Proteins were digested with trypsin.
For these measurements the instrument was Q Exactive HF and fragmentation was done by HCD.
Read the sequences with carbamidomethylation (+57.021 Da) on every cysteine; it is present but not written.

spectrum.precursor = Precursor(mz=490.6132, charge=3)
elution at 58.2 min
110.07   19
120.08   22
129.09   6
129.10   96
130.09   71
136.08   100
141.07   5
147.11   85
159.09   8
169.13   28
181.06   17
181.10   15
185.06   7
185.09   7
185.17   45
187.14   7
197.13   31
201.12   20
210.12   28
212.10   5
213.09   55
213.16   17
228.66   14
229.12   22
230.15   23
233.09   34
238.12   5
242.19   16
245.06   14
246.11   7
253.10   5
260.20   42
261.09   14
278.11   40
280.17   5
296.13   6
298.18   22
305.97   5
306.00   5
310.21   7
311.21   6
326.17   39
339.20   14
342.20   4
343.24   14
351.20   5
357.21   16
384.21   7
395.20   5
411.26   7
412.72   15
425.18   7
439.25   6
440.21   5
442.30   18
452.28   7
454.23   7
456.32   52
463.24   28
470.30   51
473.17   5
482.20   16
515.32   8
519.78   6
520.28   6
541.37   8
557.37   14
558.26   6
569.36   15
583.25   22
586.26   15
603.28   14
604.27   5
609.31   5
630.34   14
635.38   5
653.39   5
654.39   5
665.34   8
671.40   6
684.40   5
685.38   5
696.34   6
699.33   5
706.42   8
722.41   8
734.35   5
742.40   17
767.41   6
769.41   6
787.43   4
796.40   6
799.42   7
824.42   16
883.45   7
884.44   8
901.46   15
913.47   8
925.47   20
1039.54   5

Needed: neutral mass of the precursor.
It is 1468.818 Da, since (m/z − 1.00728) × 3 gives that value.

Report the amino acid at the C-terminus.
Lysine, K.

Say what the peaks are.
129.10 → y1-H2O
130.09 → y1-NH3
147.11 → y1
228.66 → y4^2
242.19 → b2
260.20 → y2
280.17 → internal TPV-H2O
298.18 → internal TPV
310.21 → internal PVL
339.20 → b3-H2O
342.20 → internal LDL
357.21 → b3
411.26 → internal TPVL
442.30 → a4
452.28 → b4-H2O
456.32 → y4
470.30 → b4
541.37 → a5
557.37 → y5
569.36 → b5
653.39 → y6-H2O
654.39 → y6-NH3
671.40 → y6
684.40 → b6
769.41 → y7-NH3
799.42 → b7
883.45 → y8-H2O
884.44 → y8-NH3
901.46 → y8
913.47 → b8

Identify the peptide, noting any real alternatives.
  KLDLVDDNTPVLK - 99%

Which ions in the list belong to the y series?
y1, y2, y4, y5, y6 and y8.

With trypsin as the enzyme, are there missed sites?
1, after K1.

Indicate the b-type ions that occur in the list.
b2, b3, b4, b5, b6, b7 and b8.